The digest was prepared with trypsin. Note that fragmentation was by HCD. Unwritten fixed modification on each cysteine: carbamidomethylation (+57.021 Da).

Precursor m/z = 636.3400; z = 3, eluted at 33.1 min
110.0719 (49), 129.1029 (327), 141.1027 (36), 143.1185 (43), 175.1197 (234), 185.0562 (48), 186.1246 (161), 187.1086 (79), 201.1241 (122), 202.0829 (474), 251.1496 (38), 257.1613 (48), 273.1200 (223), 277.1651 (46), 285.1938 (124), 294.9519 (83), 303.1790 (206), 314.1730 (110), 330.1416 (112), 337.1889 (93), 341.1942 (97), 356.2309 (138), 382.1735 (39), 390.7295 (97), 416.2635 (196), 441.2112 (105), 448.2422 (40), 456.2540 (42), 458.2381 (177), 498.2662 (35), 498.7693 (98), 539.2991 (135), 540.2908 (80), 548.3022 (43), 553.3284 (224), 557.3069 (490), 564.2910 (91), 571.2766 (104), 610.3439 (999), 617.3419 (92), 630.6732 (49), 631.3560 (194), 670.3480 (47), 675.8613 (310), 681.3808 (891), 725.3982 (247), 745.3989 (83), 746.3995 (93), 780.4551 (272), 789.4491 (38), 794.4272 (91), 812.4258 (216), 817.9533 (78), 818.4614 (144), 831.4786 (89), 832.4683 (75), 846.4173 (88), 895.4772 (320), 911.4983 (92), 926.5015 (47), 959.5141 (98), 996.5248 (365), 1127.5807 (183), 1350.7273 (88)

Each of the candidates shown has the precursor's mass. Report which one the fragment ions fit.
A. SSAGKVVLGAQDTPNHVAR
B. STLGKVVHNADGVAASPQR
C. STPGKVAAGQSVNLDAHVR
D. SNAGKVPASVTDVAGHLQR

D, which is SNAGKVPASVTDVAGHLQR. For the b and y ions, the match counts are 3 for A, 2 for B, 1 for C and 30 for D.

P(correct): 99%
Fragment ions:
* 110.0719 = Imm-H
* 175.1197 = y1
* 185.0562 = b2-17
* 186.1246 = internal GK
* 187.1086 = internal SV
* 201.1241 = internal VT
* 202.0829 = b2
* 251.1496 = internal HL
* 257.1613 = internal AGK
* 273.1200 = b3
* 277.1651 = y4(2+)
* 285.1938 = internal GKV
* 303.1790 = y2
* 330.1416 = b4
* 341.1942 = y6(2+)
* 356.2309 = internal AGKV
* 390.7295 = y7(2+)
* 416.2635 = y3
* 441.2112 = b5-17
* 448.2422 = y8(2+)
* 456.2540 = b10(2+)
* 458.2381 = b5
* 498.2662 = b11-17(2+)
* 498.7693 = y9(2+)
* 539.2991 = b6-18
* 548.3022 = y10(2+)
* 553.3284 = y4
* 557.3069 = b6
* 564.2910 = b12(2+)
* 571.2766 = internal PASVTD
* 610.3439 = y5
* 630.6732 = parent-17(3+)
* 675.8613 = y13(2+)
* 681.3808 = y6
* 725.3982 = b8
* 780.4551 = y7
* 789.4491 = y15(2+)
* 794.4272 = b9-18
* 812.4258 = b9
* 817.9533 = y16(2+)
* 818.4614 = y16(2+) M+1
* 895.4772 = y8
* 911.4983 = b10
* 996.5248 = y9
* 1127.5807 = b12
* 1350.7273 = y13